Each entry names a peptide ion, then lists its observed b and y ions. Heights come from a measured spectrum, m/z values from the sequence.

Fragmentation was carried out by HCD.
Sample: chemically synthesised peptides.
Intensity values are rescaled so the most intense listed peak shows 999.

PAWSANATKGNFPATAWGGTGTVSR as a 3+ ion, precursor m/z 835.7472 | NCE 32
169.097	548	b2
175.119	279	y1
262.151	80	y2
355.176	166	b3
442.208	124	b4
513.246	46	b5
519.289	108	y5
620.336	115	y6
623.304	67	b12^2+
627.289	54	b6
630.820	48	y13^2+
677.358	286	y7
698.326	127	b7
734.379	999	y8
793.392	48	b16^2+
799.373	100	b8
904.458	69	y18^2+
920.458	579	y9
991.496	247	y10
1032.516	76	y21^2+
1092.543	232	y11
1098.533	76	b11
1163.580	124	y12
1245.601	93	b12
1260.633	329	y13

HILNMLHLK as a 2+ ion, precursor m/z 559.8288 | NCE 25
147.113	112	y1
251.150	685	b2
260.197	130	y2
364.234	64	b3
397.256	84	y3
430.234	276	b7^2+
478.277	18	b4
486.776	233	b8^2+
491.299	34	y8^2+
510.340	22	y4
609.318	62	b5
641.380	26	y5
722.402	136	b6
755.423	130	y6
859.461	89	b7
868.507	999	y7
972.545	69	b8
981.591	210	y8

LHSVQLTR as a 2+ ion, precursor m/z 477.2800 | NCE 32
175.119	74	y1
251.150	509	b2
276.167	26	y2
338.182	46	b3
389.251	31	y3
420.738	490	y7^2+
437.251	3	b4
517.309	91	y4
565.309	11	b5
616.378	205	y5
703.410	999	y6
840.469	36	y7

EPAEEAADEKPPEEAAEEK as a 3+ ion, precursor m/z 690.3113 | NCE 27
147.113	34	y1
227.103	19	b2
276.155	77	y2
298.140	14	b3
405.198	20	y3
427.182	26	b4
451.709	24	y8^2+
476.235	19	y4
500.235	518	y9^2+
547.272	37	y5
556.225	7	b5
564.283	154	y10^2+
584.262	6	b11^2+
627.262	17	b6
628.804	184	y11^2+
676.315	41	y6
686.317	398	y12^2+
698.299	20	b7
721.836	739	y13^2+
757.354	999	y14^2+
805.357	20	y7
821.876	693	y15^2+
886.397	167	y16^2+
897.389	13	b17^2+
902.410	126	y8
921.916	265	y17^2+
942.369	23	b9
999.463	601	y9
1070.464	9	b10
1127.558	23	y10
1167.516	13	b11
1256.600	12	y11

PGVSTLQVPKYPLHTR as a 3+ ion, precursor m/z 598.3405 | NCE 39
155.081	433	b2
175.119	127	y1
207.116	21	y3^2+
254.150	129	b3
276.167	45	y2
312.185	37	y5^2+
341.182	52	b4
393.716	19	y6^2+
413.226	94	y3
442.230	57	b5
457.764	8	y7^2+
506.290	80	y8^2+
526.310	40	y4
555.314	44	b6
555.825	14	y9^2+
623.362	548	y5
683.372	71	b7
770.436	25	y13^2+
782.441	13	b8
786.426	303	y6
848.481	14	y15^2+
914.521	94	y7
1011.573	999	y8
1110.642	115	y9
1238.700	86	y10
1351.784	19	y11
1452.832	9	y12
1539.864	10	y13

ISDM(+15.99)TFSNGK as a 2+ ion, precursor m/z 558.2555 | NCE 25
147.113	46	y1
201.123	401	b2
204.134	97	y2
316.150	104	b3
318.177	70	y3
400.684	74	y7^2+
405.209	216	y4
458.197	227	y8^2+
463.186	84	b4
501.713	357	y9^2+
552.278	222	y5
564.233	34	b5
653.325	322	y6
711.302	32	b6
798.334	11	b7
800.361	198	y7
912.377	18	b8
915.388	660	y8
969.398	10	b9
1002.420	999	y9

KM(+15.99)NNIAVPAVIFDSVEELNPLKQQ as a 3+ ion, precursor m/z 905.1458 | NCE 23
147.076	710	y1
275.135	815	y2
276.138	58	b2
394.210	34	b7^2+
403.230	467	y3
478.255	26	b9^2+
516.314	35	y4
527.789	257	b10^2+
584.331	289	b11^2+
613.367	823	y5
617.308	117	b5
657.866	132	b12^2+
688.345	126	b6
715.379	138	b13^2+
727.410	392	y6
758.895	193	b14^2+
773.891	33	y13^2+
787.413	999	b7
808.429	115	b15^2+
840.494	129	y7
872.951	272	b16^2+
937.472	447	b17^2+
955.503	114	b9
964.012	65	y17^2+
969.536	114	y8
994.014	331	b18^2+
1051.035	579	b19^2+
1054.571	201	b10
1098.579	174	y9
1099.562	184	b20^2+
1156.104	372	b21^2+
1167.655	142	b11
1220.151	599	b22^2+
1284.181	481	b23^2+
1284.679	516	y11

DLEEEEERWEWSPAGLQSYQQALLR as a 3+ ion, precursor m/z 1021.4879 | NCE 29
175.119	406	y1
229.118	170	b2
288.203	203	y2
358.161	124	b3
401.287	234	y3
472.324	181	y4
487.203	68	b4
553.801	112	y9^2+
600.383	236	y5
722.899	966	y13^2+
728.441	361	y6
766.415	173	y14^2+
891.505	464	y7
978.537	999	y8
1030.432	158	b8
1106.595	883	y9
1159.587	87	y19^2+
1216.512	148	b9
1219.679	185	y10
1276.701	377	y11
1345.554	501	b10
1347.738	157	y12
1353.151	129	y22^2+
1444.791	460	y13
1531.634	247	b11
1618.666	464	b12

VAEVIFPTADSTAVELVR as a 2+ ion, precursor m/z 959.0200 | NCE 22
171.113	19	b2
175.119	27	y1
274.187	12	y2
300.155	131	b3
387.271	20	y3
399.224	264	b4
512.308	343	b5
516.314	40	y4
615.382	27	y5
629.836	66	y12^2+
659.376	447	b6
686.420	14	y6
703.370	138	y13^2+
756.429	18	b7
759.912	26	y14^2+
787.467	13	y7
809.446	26	y15^2+
857.477	9	b8
873.967	12	y16^2+
874.499	44	y8
928.514	31	b9
989.526	65	y9
1043.541	8	b10
1060.563	27	y10
1161.611	44	y11
1231.620	8	b12
1258.664	999	y12
1302.658	6	b13
1401.726	11	b14
1405.732	463	y13
1518.816	127	y14
1530.769	5	b15
1617.885	7	y15
1643.853	4	b16
1742.921	9	b17